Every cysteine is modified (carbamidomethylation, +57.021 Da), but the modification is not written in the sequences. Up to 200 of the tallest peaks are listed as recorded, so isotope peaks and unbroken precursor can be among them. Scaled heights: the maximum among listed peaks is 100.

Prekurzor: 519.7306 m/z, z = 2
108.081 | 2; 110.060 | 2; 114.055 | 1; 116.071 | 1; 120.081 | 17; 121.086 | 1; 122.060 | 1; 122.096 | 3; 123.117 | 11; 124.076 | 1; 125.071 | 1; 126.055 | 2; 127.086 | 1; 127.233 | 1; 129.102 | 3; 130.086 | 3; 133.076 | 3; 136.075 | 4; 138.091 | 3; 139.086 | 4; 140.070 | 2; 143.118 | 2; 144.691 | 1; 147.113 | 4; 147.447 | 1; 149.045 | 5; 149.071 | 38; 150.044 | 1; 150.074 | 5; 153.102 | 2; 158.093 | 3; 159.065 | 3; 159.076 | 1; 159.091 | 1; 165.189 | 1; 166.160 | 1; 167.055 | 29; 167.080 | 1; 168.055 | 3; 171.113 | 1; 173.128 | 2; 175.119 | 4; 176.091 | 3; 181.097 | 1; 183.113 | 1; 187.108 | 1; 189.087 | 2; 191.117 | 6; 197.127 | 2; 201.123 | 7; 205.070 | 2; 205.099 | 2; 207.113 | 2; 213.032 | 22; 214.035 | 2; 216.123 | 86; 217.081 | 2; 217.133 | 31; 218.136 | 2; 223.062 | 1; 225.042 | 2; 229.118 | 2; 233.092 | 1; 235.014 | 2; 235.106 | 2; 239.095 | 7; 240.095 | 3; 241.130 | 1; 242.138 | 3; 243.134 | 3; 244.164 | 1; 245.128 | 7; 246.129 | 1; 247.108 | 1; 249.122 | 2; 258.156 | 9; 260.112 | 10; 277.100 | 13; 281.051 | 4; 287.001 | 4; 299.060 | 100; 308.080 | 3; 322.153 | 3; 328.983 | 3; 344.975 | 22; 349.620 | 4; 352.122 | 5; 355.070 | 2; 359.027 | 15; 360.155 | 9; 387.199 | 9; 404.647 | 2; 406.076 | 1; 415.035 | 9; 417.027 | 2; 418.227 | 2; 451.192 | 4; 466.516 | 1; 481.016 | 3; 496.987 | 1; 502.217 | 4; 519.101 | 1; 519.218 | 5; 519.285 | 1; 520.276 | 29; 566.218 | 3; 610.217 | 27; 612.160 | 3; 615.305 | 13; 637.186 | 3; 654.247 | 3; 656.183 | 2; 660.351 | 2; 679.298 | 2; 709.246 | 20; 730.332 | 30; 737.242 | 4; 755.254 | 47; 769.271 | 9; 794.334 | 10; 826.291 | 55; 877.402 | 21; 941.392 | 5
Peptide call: PFDIDEM(ox)R
How sure: 90%
Also possible: n/a
Precursor mass error: -2.1 ppm | Explained intensity: 20% | Bond coverage: 7 of 7 | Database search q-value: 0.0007 | Observed mass: 1037.447 Da
Fragment assignments: 217.13 [a2] | 730.33 [y6-CH4SO] | 877.40 [y7-CH4SO] | 120.08 [immonium F] | 615.31 [y5-CH4SO] | 794.33 [y6] | 360.16 [b3] | 387.20 [y3-CH4SO] | 258.16 [y2-CH4SO] | 245.13 [b2] | 941.39 [y7] | 175.12 [y1] | 451.19 [y3] | 566.22 [y4] | 158.09 [y1-NH3] | 322.15 [y2] | 679.30 [y5] | 218.14 [a2 isotope] | 121.09 [immonium F isotope] | 246.13 [b2 isotope]

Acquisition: Protease for the digest: trypsin. For these measurements the instrument was Q Exactive. Peaks come from MaxQuant's processed lists, in which most multiply charged fragments are given as 1+.